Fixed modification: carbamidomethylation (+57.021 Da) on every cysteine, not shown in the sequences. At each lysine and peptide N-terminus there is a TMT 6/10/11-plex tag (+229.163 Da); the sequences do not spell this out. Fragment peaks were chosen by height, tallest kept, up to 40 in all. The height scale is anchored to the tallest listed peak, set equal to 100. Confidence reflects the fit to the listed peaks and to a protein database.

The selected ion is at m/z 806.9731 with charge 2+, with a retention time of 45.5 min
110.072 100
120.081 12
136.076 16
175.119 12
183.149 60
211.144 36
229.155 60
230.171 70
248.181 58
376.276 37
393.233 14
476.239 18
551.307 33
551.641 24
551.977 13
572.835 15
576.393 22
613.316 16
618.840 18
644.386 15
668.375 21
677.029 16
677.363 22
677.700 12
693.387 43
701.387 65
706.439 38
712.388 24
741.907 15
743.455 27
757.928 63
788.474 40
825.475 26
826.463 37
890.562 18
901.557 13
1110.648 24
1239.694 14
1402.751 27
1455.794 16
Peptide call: YGYVLPDVTK 99%
Formula: C71[13C]8H123N13[15N]2O20
Calculated mass: 1611.9278 Da
Matched intensity: 23%
Bonds covered: 6 of 9
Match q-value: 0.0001
Organism: Rattus norvegicus
Fragment assignments:
110.072 100 ?
120.081 12 ?
136.076 16 imm Y
175.119 12 ?
183.149 60 ?
211.144 36 ?
229.155 60 ?
230.171 70 cleaved tag
248.181 58 ?
376.276 37 y1
393.233 14 b1
476.239 18 ?
551.307 33 ?
551.641 24 ?
551.977 13 ?
572.835 15 ?
576.393 22 y3
613.316 16 b3
618.840 18 ?
644.386 15 ?
668.375 21 ?
677.029 16 ?
677.363 22 ?
677.700 12 ?
693.387 43 ?
701.387 65 ?
706.439 38 ?
712.388 24 b4
741.907 15 ?
743.455 27 ?
757.928 63 ?
788.474 40 y5
825.475 26 b5
826.463 37 ?
890.562 18 ?
901.557 13 y6
1110.648 24 ?
1239.694 14 ?
1402.751 27 ?
1455.794 16 ?

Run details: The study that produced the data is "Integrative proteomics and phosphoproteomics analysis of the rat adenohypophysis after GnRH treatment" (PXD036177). Material from Rattus norvegicus was analysed. Experimental condition: material: adenohypophysis; multiplexed conditions: negative control and GnRH (gonadorelin) treated. Enzyme: trypsin. How were the spectra acquired? On Q Exactive HF, using HCD.